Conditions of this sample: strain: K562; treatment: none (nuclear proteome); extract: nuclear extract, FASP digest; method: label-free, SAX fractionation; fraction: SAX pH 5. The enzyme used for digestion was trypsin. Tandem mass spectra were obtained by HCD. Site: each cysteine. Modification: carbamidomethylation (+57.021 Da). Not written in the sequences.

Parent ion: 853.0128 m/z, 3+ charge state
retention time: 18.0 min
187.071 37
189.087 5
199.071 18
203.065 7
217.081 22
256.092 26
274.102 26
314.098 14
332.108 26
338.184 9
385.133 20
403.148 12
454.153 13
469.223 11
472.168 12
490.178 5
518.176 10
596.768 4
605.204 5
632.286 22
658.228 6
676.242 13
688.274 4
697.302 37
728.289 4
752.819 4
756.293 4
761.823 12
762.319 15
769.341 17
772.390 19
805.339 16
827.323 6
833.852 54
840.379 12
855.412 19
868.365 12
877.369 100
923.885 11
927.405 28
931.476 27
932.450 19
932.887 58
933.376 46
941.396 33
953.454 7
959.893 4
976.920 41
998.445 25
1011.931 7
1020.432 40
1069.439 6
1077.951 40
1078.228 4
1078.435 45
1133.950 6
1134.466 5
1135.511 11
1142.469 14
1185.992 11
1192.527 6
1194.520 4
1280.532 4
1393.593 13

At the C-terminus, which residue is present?
Arginine (R).

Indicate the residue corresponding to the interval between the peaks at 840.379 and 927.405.
A gap of 87.026 fits serine (S), residue mass 87.032.

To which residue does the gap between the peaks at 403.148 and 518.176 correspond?
Here the gap is 115.028, a match for aspartate (D) with its residue mass of 115.027.

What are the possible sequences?
* DASEDSAQSGSEGGSGHASAHYMYR [0.99]

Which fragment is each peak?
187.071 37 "b(2)+"
189.087 5 "int SE-CO"
199.071 18 "int SE-H2O"
203.065 7 "int DS"
217.081 22 "int SE"
256.092 26 "b(3)-H2O+"
274.102 26 "b(3)+"
314.098 14 "int SED-H2O"
332.108 26 "int SED"
338.184 9 "y(2)+"
385.133 20 "b(4)-H2O+"
403.148 12 "b(4)+"
454.153 13 "unknown"
469.223 11 "y(3)+"
472.168 12 "unknown"
490.178 5 "a(5)+"
518.176 10 "b(5)+"
596.768 4 "y(10)++"
605.204 5 "b(6)+"
632.286 22 "y(4)+"
658.228 6 "b(7)-H2O+"
676.242 13 "b(7)+"
688.274 4 "unknown"
697.302 37 "y(13)++"
728.289 4 "unknown"
752.819 4 "y(14)-H2O++"
756.293 4 "unknown"
761.823 12 "y(14)++"
762.319 15 "y(14)++ 13C"
769.341 17 "y(5)+"
772.390 19 "unknown"
805.339 16 "y(15)++"
827.323 6 "unknown"
833.852 54 "y(16)++"
840.379 12 "y(6)+"
855.412 19 "unknown"
868.365 12 "y(17)-H2O++"
877.369 100 "y(17)++"
923.885 11 "unknown"
927.405 28 "y(7)+"
931.476 27 "unknown"
932.450 19 "unknown"
932.887 58 "y(18)-NH3++"
933.376 46 "unknown"
941.396 33 "y(18)++"
953.454 7 "unknown"
959.893 4 "unknown"
976.920 41 "y(19)++"
998.445 25 "y(8)+"
1011.931 7 "y(20)-NH3++"
1020.432 40 "y(20)++"
1069.439 6 "y(21)-NH3++"
1077.951 40 "y(21)++"
1078.228 4 "unknown"
1078.435 45 "unknown"
1133.950 6 "y(22)-NH3++"
1134.466 5 "unknown"
1135.511 11 "y(9)+"
1142.469 14 "y(22)++"
1185.992 11 "y(23)++"
1192.527 6 "y(10)+"
1194.520 4 "unknown"
1280.532 4 "unknown"
1393.593 13 "y(13)+"